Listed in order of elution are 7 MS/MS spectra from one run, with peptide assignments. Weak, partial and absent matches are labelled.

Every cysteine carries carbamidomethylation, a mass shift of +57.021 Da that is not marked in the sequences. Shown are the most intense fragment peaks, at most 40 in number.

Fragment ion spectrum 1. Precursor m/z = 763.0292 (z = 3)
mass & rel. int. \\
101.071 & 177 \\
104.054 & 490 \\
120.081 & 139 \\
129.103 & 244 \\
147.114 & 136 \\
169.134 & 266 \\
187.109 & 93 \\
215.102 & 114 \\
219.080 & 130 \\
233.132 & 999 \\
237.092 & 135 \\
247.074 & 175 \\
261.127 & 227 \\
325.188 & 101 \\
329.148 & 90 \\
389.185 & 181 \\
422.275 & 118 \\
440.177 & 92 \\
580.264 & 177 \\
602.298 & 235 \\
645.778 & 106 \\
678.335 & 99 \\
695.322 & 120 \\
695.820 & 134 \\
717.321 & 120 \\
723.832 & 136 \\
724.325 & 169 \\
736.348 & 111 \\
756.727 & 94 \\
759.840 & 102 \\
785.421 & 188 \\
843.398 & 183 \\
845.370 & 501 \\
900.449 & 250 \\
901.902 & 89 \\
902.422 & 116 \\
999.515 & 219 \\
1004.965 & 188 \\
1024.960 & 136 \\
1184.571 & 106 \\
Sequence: M(+15.99)IQNVDVDGNGQVDFSEFKK with an M+1 precursor (fairly confident, 95%)
Share of listed intensity explained: 59%; Bond coverage: 10 of 19
Peaks accounted for: 147.114: y1; 422.275: y3; 785.421: y6; 900.449: y7; 999.515: y8; 678.335: y12++; 261.127: b2; 389.185: b3; 602.298: b5; 717.321: b6; 129.103: y1-H2O; 1004.965: y18-NH3++; 325.188: b3-CH4SO; 233.132: a2; 187.109: int VD-CO; 215.102: int VD; 329.148: int NVD; 101.071: imm Q; 104.054: imm M; 120.081: imm F

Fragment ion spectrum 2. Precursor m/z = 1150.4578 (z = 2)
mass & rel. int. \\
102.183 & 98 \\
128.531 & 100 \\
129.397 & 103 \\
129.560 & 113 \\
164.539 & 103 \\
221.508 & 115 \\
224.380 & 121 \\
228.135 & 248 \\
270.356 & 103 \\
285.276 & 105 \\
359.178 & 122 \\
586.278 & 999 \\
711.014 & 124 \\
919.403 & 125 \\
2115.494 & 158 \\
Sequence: VQMENNGSMEEMWM(+15.99)PCGPR with an M+1 precursor (doubtful, 35%); alternatively VQMENNGSMEEM(+15.99)WMPCGPR with an M+1 precursor (doubtful, 10%); alternatively VQMENNGSM(+15.99)EEMWMPCGPR with an M+1 precursor (doubtful, 10%)
Localization is not certain.
Peaks accounted for for the leading candidate: 586.278: y5; 919.403: y7; 228.135: b2; 359.178: b3

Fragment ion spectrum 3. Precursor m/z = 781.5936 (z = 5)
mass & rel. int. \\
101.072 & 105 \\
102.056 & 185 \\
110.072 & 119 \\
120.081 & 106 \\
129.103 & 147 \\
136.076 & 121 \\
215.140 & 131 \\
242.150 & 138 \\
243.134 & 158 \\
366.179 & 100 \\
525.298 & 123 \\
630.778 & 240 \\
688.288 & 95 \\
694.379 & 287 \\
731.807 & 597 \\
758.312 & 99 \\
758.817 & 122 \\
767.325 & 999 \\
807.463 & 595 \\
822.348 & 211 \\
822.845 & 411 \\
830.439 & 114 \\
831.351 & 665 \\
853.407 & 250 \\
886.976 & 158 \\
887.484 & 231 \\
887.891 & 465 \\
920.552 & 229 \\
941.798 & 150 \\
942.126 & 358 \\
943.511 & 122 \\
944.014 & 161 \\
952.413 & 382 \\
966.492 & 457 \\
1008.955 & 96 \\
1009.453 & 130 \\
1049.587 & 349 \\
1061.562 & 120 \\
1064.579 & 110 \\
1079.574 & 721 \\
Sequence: EVHISATDIIPPKEELLLELQASDERDGEESSHSK with an M+2 precursor (fairly confident, 90%)
Share of listed intensity explained: 85%; Bond coverage: 14 of 34
Peaks accounted for: 630.778: y11++; 688.288: y12++; 731.807: y13++; 767.325: y14++; 831.351: y15++; 887.891: y16++; 952.413: y17++; 1008.955: y18++; 941.798: y25+++; 366.179: b3; 853.407: b8; 966.492: b9; 1079.574: b10; 830.439: b15++; 886.976: b16++; 943.511: b17++; 1064.579: b19++; 129.103: y1-H2O; 758.312: y14-H2O++; 758.817: y14-NH3++; 822.348: y15-H2O++; 822.845: y15-NH3++; 1061.562: b10-H2O; 102.056: a1; 215.140: int EL-CO; 242.150: int LQ; 243.134: int EL; 694.379: int PPKEEL; 101.072: imm Q; 110.072: imm H; 887.484: b16++ iso1; 942.126: y25+++ iso1; 944.014: b17++ iso1; 1009.453: y18++ iso1

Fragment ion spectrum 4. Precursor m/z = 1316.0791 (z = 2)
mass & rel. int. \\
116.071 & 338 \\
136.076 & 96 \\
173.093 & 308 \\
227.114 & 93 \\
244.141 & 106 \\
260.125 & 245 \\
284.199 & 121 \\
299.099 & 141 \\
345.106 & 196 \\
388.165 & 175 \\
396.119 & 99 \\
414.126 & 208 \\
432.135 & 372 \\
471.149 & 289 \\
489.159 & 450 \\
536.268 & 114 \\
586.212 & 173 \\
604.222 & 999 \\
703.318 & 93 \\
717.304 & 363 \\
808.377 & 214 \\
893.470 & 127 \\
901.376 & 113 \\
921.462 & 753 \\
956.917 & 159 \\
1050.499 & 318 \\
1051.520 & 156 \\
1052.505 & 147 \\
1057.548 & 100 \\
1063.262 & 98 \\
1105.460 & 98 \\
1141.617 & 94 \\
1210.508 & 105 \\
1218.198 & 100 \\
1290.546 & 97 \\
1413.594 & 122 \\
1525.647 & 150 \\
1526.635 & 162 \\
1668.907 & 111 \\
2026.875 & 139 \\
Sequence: SRQYCLIECSDICNLIGDGDSGP with an M+2 precursor (fairly confident, 90%)
Share of listed intensity explained: 57%; Bond coverage: 9 of 22
Peaks accounted for: 116.071: y1; 173.093: y2; 260.125: y3; 604.222: y7; 717.304: y8; 244.141: b2; 808.377: b6; 921.462: b7; 1050.499: b8; 956.917: b15++; 586.212: y7-H2O; 227.114: b2-NH3; 893.470: a7; 284.199: int LIG; 345.106: int GDGD; 388.165: int ICN; 136.076: imm Y

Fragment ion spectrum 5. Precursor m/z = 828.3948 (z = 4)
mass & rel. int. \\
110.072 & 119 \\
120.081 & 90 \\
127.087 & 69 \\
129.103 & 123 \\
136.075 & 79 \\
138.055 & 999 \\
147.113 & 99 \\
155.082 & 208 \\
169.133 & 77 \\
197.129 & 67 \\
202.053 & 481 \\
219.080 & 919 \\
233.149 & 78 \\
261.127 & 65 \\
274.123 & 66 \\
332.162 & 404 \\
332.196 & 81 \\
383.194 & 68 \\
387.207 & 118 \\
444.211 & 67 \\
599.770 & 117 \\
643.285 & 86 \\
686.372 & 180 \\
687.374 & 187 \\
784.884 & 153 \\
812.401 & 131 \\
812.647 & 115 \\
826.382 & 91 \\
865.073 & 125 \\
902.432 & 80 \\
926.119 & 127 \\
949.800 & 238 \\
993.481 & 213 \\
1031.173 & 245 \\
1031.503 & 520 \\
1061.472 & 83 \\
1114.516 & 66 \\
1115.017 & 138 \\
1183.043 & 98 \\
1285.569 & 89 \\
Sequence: AM(+15.99)LMAALVQHGCEVVDLGISHDEENELGQK with an M+1 precursor (fairly confident, 90%)
Share of listed intensity explained: 61%; Bond coverage: 13 of 29
Peaks accounted for: 147.113: y1; 332.196: y3; 1061.472: y9; 599.770: y10++; 1285.569: y11; 643.285: y11++; 784.884: y14++; 1114.516: y20++; 1183.043: y21++; 902.432: y24+++; 926.119: y25+++; 949.800: y26+++; 1031.173: y28+++; 219.080: b2; 332.162: b3; 993.481: b27+++; 129.103: y1-H2O; 155.082: b2-CH4SO; 261.127: int M(+15.99)L; 274.123: int MAA; 387.207: int LMAA; 110.072: imm H; 1031.503: y28+++ iso1; 1115.017: y20++ iso1

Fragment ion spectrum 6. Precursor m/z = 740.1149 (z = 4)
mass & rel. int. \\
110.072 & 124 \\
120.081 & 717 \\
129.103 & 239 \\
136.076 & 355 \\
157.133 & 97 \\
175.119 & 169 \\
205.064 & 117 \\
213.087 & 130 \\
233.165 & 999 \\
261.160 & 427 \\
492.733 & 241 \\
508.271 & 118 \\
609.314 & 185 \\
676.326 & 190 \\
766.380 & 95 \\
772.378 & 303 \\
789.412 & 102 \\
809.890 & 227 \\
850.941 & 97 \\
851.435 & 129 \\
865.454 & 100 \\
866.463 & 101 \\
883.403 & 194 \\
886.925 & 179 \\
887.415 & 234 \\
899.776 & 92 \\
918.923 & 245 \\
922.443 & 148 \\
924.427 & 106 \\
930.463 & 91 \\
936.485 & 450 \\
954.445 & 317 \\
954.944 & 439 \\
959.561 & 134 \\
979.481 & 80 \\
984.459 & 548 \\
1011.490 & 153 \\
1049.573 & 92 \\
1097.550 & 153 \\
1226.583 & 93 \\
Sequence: FIFDKDVAIAAM(+15.99)GPTHELPDYTWFR with an M+1 precursor (confident, 99%)
Share of listed intensity explained: 84%; Bond coverage: 16 of 24
Peaks accounted for: 175.119: y1; 508.271: y3; 609.314: y4; 772.378: y5; 887.415: y6; 984.459: y7; 492.733: y7++; 1097.550: y8; 1226.583: y9; 809.890: y13++; 883.403: y14++; 918.923: y15++; 954.445: y16++; 261.160: b2; 766.380: b6; 865.454: b7; 936.485: b8; 1049.573: b9; 930.463: b17++; 886.925: y15-CH4SO++; 922.443: y16-CH4SO++; 233.165: a2; 205.064: int M(+15.99)G; 213.087: int PD; 110.072: imm H; 120.081: imm F; 136.076: imm Y; 866.463: b7 iso1; 954.944: y16++ iso1

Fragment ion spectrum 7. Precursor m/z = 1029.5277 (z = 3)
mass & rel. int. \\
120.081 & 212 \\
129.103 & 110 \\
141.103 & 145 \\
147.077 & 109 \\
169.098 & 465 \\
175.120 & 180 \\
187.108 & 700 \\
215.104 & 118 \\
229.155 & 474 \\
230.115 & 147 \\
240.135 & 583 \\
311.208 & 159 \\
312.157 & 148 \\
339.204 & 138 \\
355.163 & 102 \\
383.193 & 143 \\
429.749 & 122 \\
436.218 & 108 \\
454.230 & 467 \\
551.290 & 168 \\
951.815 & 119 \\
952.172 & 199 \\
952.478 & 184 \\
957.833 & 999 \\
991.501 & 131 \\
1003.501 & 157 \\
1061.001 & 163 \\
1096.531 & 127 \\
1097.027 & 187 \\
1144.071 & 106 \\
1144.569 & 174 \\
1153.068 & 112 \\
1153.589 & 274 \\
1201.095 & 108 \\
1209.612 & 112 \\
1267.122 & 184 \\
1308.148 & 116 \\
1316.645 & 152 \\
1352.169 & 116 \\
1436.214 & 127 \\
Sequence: DVPAAVDILADILQNSSFDQDRIERER with an M+1 precursor (confident, 99%)
Share of listed intensity explained: 65%; Bond coverage: 13 of 26
Peaks accounted for: 175.120: y1; 429.749: y6++; 551.290: y8++; 1003.501: y16++; 1061.001: y17++; 1096.531: y18++; 1153.068: y19++; 1209.612: y20++; 1267.122: y21++; 1316.645: y22++; 1352.169: y23++; 1436.214: y25++; 215.104: b2; 312.157: b3; 383.193: b4; 454.230: b5; 1144.071: y19-H2O++; 1144.569: y19-NH3++; 1201.095: y20-NH3++; 1308.148: y22-NH3++; 436.218: b5-H2O; 187.108: a2; 141.103: int PA-CO; 169.098: int PA; 240.135: int PAA; 339.204: int VPAA; 120.081: imm F; 1097.027: y18++ iso1

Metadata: The biological source of the sample is Marchantia polymorpha. For digestion, trypsin was used. MS2 spectra: HCD, acquired on Q Exactive.